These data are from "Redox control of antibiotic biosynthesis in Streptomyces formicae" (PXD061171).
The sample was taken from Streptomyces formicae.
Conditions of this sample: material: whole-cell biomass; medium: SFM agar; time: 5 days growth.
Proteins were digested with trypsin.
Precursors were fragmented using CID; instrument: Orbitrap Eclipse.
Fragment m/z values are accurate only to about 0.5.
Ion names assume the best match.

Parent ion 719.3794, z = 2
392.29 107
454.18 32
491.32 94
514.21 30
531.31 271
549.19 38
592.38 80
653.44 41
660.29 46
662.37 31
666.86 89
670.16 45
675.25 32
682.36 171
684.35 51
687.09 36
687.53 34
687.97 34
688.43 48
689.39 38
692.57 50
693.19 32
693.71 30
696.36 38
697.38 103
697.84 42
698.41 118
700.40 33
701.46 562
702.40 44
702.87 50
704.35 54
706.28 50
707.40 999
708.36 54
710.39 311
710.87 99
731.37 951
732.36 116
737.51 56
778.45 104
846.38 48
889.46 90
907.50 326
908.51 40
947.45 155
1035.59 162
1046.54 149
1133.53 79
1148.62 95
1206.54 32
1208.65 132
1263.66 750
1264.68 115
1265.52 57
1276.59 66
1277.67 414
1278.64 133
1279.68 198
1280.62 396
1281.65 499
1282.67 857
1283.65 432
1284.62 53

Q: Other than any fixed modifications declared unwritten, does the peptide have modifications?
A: Yes. Present: a TMTpro tag on the N-terminus.

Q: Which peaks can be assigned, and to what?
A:
531.31 y4+
660.29 y5+ +E
731.37 y6+ +A
846.38 y7+ +D
947.45 y8+ +T
1046.54 y9+ +V
392.29 b1+ +(tmtpro)-S
491.32 b2+ +V
592.38 b3+ +T
707.40 b4+ +D
778.45 b5+ +A
907.50 b6+ +E
1035.59 b7+ +Q
1148.62 b8+ +I
1263.66 b9+ +D
514.21 y4-NH3+
889.46 b6-H2O+
710.39 parent-H2O++
708.36 b4+ isotope
732.36 y6+ isotope
908.51 b6+ isotope
1264.68 b9+ isotope

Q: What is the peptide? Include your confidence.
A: (tmtpro)-SVTDAEQIDR (confident)